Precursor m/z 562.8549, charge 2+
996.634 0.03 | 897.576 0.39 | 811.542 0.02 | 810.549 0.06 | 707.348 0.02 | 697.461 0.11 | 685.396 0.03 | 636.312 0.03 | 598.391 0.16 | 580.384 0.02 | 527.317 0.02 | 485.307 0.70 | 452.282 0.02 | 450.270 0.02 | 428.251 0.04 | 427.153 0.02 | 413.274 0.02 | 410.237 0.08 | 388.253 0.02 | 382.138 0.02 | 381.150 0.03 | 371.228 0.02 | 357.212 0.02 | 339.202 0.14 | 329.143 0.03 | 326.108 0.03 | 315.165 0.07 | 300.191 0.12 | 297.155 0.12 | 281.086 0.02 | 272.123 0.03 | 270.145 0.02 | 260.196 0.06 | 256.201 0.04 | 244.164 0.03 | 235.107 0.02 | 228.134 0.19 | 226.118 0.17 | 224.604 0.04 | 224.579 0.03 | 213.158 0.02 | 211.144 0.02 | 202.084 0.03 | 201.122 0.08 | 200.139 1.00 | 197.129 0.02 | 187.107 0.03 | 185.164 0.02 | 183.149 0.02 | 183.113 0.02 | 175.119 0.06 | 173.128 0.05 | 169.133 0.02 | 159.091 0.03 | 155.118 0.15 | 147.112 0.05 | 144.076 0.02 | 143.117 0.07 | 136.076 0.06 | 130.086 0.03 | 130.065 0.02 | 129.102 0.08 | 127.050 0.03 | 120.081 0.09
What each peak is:
- 147.112: y1
- 260.196: y2
- 388.253: y3
- 485.307: y4
- 598.391: y5
- 697.461: y6
- 810.549: y7
- 897.576: y8
- 996.634: y9
- 228.134: b2
- 315.165: b3
- 428.251: b4
- 527.317: b5
- 129.102: y1-H2O
- 130.086: y1-NH3
- 371.228: y3-NH3
- 297.155: b3-H2O
- 410.237: b4-H2O
- 200.139: a2
- 173.128: internal SL-CO
- 183.113: internal SL-H2O
- 183.149: internal LP-CO
- 185.164: internal LV-CO
- 187.107: internal VS
- 201.122: internal SL
- 211.144: internal LP
- 213.158: internal LV
- 226.118: internal PQ
- 300.191: internal VSL
- 339.202: internal LPQ
- 413.274: internal SLVL
- 452.282: internal LPQL
First choice: (cam)-AVSLVLPQLK (good)
Matched intensity: 78%
Bond coverage: 9 of 9
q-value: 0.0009
Order not shown by the fragments: none

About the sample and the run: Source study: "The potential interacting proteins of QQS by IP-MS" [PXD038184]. Sample species: Arabidopsis thaliana. Sample conditions: material: anthers; time: flower stage 12-15; extract: immunoprecipitate. The peptides result from digestion with trypsin. How were the spectra acquired? On LTQ, using HCD.